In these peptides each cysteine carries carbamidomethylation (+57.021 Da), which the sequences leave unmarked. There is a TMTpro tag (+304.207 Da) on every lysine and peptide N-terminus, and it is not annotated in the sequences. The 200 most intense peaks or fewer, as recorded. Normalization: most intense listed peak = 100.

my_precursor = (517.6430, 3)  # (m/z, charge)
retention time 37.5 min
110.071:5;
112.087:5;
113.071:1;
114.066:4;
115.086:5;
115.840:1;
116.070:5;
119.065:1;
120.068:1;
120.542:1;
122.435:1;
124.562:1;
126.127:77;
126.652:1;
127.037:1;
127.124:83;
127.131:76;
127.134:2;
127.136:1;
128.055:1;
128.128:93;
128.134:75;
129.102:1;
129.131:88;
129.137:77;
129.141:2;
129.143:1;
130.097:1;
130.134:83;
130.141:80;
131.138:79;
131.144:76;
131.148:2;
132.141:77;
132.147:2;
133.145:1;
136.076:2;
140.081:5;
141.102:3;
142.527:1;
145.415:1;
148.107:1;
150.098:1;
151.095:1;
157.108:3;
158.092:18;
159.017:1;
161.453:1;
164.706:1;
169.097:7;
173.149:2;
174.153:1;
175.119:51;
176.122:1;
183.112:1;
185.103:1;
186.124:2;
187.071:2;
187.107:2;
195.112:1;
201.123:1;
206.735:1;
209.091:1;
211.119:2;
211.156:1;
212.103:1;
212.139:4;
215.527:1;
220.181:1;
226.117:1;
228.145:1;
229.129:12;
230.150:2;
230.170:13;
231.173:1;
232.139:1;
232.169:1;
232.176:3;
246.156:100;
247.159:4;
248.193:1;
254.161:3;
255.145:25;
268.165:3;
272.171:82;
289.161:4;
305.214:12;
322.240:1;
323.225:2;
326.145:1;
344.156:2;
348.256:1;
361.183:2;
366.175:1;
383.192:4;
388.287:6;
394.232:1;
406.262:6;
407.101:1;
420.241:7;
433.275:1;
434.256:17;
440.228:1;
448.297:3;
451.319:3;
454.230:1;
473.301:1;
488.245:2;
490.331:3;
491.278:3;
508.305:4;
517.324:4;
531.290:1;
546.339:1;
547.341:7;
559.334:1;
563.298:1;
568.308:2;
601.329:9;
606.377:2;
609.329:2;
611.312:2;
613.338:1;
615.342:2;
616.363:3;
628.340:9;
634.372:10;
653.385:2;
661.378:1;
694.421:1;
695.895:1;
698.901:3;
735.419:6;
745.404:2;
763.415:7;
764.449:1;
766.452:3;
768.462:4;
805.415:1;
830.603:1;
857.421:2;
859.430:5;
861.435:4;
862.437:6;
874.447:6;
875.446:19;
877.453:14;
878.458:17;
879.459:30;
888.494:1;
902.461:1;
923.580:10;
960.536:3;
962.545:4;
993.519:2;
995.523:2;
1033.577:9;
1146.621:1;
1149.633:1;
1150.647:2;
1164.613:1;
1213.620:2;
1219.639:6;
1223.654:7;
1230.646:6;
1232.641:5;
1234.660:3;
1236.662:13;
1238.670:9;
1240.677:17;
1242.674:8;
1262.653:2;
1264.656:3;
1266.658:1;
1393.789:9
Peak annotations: y1 +R at 175.119, y2 +A at 246.156, y3 +D at 361.183, y5 +AV at 531.290, y6 +P at 628.340, y8++ +GK at 559.334, b1 +E at 434.256, b2 +G at 491.278, b3 +K at 923.580, b5++ +PA at 546.339, b7++ +VD at 653.385, y1-H2O at 157.108, y1-NH3 at 158.092, y2-H2O at 228.145, y2-NH3 at 229.129, y3-NH3 at 344.156, y6-NH3 at 611.312, a1 at 406.262, internal PAV at 268.165, internal PAVD at 383.192, internal PAVDA at 454.230, immonium R-NH3 at 112.087, whole tag at 305.214, reporter ion at 126.127, reporter ion at 127.124, reporter ion at 127.131, reporter ion at 127.134, reporter ion at 127.136, reporter ion at 128.128, reporter ion at 128.134, reporter ion at 129.131, reporter ion at 129.137, reporter ion at 129.141, reporter ion at 129.143, reporter ion at 130.134, reporter ion at 130.141, reporter ion at 131.138, reporter ion at 131.144, reporter ion at 131.148, reporter ion at 132.141, reporter ion at 132.147, reporter ion at 133.145, y1 iso1 at 176.122, y2 iso1 at 247.159
Interpretation: EGKPAVDAR
Chance of being right: 99%
Close rivals: none
Modified residues: only the fixed ones
Formula: C55[13C]14H117N15[15N]4O20
Calculated mass: 1549.9073 Da
Backbone bonds with an ion: 8 of 8
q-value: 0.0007
Protein match: Integrin-linked kinase-associated serine/threonine phosphatase 2C (Ilkap, Q8R0F6)
Location: 354-362
Protein's organism: Mus musculus
Order not shown by the fragments: none

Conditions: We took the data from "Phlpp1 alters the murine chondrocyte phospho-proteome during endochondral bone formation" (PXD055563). Sample from Mus musculus. The sample: material: chondrocytes; extract: total protein (unenriched); fraction: 01. The proteins had been digested by trypsin. Instrument: Orbitrap Fusion Lumos.